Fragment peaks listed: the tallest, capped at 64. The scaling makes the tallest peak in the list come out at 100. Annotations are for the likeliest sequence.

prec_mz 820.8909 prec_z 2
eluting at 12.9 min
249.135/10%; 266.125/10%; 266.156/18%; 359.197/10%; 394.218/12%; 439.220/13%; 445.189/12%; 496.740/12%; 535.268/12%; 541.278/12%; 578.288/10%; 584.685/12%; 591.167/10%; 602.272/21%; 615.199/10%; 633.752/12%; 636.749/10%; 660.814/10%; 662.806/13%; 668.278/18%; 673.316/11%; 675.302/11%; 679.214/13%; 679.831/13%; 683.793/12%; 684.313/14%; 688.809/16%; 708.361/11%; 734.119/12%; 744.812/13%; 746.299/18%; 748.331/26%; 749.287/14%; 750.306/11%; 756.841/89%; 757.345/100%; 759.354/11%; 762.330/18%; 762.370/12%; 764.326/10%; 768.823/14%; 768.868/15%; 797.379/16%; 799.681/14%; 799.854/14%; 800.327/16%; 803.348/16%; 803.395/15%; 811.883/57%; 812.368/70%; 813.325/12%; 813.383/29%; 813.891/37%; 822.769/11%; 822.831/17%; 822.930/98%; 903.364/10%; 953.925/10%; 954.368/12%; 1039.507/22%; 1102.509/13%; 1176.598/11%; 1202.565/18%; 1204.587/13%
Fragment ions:
y3 +YEK 439.220
y4 +Y 602.272
y5 +A 673.316
y12 2+ 756.841
b3 +KHQ 394.218
b4 +F 541.278
b9 1039.507
b10 +Y 1202.565
y12-NH3 2+ 748.331
b2-NH3 249.135
b6-H2O 708.361
prec-H2O 2+ 811.883
prec-NH3 2+ 812.368
y12 2+ M+1 757.345
Suggested sequence: KHQFGQNQAYYEK [99%]
Mods: none
Calculated mass: 1639.7743 Da
Intensity explained: 38%
Bond coverage: 6 of 12
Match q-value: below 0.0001
Protein match: Ferric uptake regulation protein (fur, A0A1G5EK30)
Order not fixed by the main ion series: H2-Q3, G5-Q8, Y11-K13

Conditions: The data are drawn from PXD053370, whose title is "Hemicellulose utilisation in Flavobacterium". Organism of origin: Flavobacterium sp. F52. Sample details: material: whole cells; medium: minimal A medium with glucose. Proteins were proteolysed with trypsin. Mass spectrometer used: Orbitrap Fusion.